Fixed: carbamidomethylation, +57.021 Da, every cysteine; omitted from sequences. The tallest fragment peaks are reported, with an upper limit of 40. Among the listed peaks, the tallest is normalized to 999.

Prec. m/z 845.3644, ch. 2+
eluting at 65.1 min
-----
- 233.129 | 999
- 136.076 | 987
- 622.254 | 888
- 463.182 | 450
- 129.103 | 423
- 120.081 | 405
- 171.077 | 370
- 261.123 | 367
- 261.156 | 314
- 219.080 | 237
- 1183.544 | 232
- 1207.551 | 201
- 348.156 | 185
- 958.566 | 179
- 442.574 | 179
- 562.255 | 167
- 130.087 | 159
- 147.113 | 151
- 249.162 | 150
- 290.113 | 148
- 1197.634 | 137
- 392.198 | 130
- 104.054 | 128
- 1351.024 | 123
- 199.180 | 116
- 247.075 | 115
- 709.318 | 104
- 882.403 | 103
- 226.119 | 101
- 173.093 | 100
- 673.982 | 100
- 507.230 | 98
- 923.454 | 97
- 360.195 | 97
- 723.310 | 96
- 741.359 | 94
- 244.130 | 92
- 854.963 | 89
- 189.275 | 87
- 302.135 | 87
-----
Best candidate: DMPYSDVFIN(deam)DMNK
Match confidence: 99%
Mods: deamidation on N10
Elemental formula: C73H108N16O26S2
Calculated monoisotopic mass: 1688.7062 Da
Bonds covered: 8 of 13
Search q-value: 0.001
Precursor neutral mass: 1688.714 Da
Matched peaks:
-----
- 233.129 | 999 int. PY-CO
- 136.076 | 987 imm. Y
- 622.254 | 888 y5+
- 463.182 | 450 int. PYSD
- 129.103 | 423 y1-H2O+
- 120.081 | 405 imm. F
- 171.077 | 370 unknown
- 261.123 | 367 int. PY
- 261.156 | 314 y2+
- 219.080 | 237 a2+
- 1183.544 | 232 y10+
- 1207.551 | 201 unknown
- 348.156 | 185 int. PYS
- 958.566 | 179 unknown
- 442.574 | 179 unknown
- 562.255 | 167 int. PYSDV
- 130.087 | 159 y1-NH3+
- 147.113 | 151 y1+
- 249.162 | 150 unknown
- 290.113 | 148 unknown
- 1197.634 | 137 unknown
- 392.198 | 130 y3+
- 104.054 | 128 imm. M
- 1351.024 | 123 unknown
- 199.180 | 116 unknown
- 247.075 | 115 b2+
- 709.318 | 104 int. PYSDVF
- 882.403 | 103 y7+
- 226.119 | 101 unknown
- 173.093 | 100 unknown
- 673.982 | 100 unknown
- 507.230 | 98 y4+
- 923.454 | 97 unknown
- 360.195 | 97 unknown
- 723.310 | 96 unknown
- 741.359 | 94 unknown
- 244.130 | 92 y2-NH3+
- 854.963 | 89 unknown
- 189.275 | 87 unknown
- 302.135 | 87 int. SDV
-----

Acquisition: Sample details: organism: Treponema sp. T19; material: cell pellet. Enzyme: trypsin. Acquisition instrument: Q Exactive.